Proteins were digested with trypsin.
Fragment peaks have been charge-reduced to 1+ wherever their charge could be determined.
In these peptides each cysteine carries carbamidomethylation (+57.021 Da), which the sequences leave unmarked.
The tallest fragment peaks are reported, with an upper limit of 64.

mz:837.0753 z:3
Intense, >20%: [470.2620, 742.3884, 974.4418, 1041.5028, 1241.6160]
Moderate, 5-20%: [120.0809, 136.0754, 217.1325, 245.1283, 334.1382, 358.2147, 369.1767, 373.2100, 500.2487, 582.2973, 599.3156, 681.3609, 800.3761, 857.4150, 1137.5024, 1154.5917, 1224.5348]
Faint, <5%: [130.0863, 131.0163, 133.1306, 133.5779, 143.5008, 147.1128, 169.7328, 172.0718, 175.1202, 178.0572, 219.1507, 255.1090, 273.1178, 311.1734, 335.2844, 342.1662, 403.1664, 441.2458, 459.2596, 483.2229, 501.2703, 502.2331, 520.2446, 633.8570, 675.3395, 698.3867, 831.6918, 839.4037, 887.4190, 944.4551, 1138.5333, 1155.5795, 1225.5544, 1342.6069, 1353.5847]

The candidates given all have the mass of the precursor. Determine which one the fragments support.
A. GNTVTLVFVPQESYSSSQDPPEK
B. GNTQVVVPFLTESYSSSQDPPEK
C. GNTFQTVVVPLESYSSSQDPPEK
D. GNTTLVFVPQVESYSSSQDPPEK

The answer is B. Count the b and y ions that match: 11 for A, 14 for B, 11 for C and 11 for D.

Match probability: 0.99
Annotated peaks:
470.2620 y4
974.4418 y9
120.0809 imm F
1224.5348 y11
245.1283 a3
1137.5024 y10
599.3156 b6
358.2147 internal PFL
373.2100 y3
800.3761 y7
582.2973 b6-NH3
681.3609 b7-NH3
500.2487 b5
136.0754 imm Y
1353.5847 y12
698.3867 b7
887.4190 y8
459.2596 internal PFLT
273.1178 b3
675.3395 internal PFLTES
483.2229 b5-NH3
172.0718 b2
147.1128 y1
130.0863 y1-NH3
255.1090 b3-H2O